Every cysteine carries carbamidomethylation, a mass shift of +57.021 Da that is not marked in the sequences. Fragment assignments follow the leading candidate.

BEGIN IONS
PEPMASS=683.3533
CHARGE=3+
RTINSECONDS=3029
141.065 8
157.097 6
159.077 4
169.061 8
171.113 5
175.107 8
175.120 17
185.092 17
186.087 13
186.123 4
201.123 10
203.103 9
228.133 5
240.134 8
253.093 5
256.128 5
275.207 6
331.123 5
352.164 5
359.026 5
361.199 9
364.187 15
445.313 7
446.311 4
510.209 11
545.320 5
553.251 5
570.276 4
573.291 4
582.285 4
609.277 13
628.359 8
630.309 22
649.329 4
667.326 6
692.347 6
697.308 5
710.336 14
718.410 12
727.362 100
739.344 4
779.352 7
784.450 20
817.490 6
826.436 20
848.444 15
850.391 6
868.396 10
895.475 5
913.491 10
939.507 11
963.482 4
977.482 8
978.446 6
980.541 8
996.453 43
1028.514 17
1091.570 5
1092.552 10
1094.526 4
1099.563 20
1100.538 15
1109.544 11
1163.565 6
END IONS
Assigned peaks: 175.120 (y1 +R); 573.291 (y5); 630.309 (y6 +G); 727.362 (y7 +P); 364.187 (y7++); 826.436 (y8 +V); 939.507 (y9 +I); 510.209 (b4); 609.277 (b5 +V); 868.396 (b8 +STA); 996.453 (b10 +AG); 1109.544 (b11 +I); 710.336 (y7-NH3); 779.352 (b7-H2O); 850.391 (b8-H2O); 978.446 (b10-H2O); 171.113 (internal GI); 253.093 (internal HD); 352.164 (internal HDV); 553.251 (internal PGGFGH)
Possible sequences:
1. AWHDVSTAAGIIVPGGFGHR - secure, 99%
Modified residues: none
Calculated mass: 2047.0388 Da
Matched intensity: 49%
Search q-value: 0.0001
Protein match: CTP synthase (MMYC01_210258, A0A175VNK9)
Taxon: Madurella mycetomatis
Measured neutral mass: 2047.038 Da
Order not fixed by the main ion series: A1-D4, S6-A8, A9-G10, G16-H19

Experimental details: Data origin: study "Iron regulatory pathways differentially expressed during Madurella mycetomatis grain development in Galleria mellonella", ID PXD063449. Source organism: Madurella mycetomatis. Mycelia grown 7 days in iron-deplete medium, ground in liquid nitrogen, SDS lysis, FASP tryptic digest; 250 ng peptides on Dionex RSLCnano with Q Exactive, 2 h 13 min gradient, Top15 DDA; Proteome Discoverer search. Experimental condition: strain: MM55; material: mycelia; treatment: iron limitation; time: 7 days; medium: iron-deplete yeast nitrogen base with glucose and glutamine, pH 6.5; extract: SDS lysate, FASP tryptic digest. The peptides come from proteins digested with trypsin. Instrument used: Q Exactive. Fragmentation used: HCD.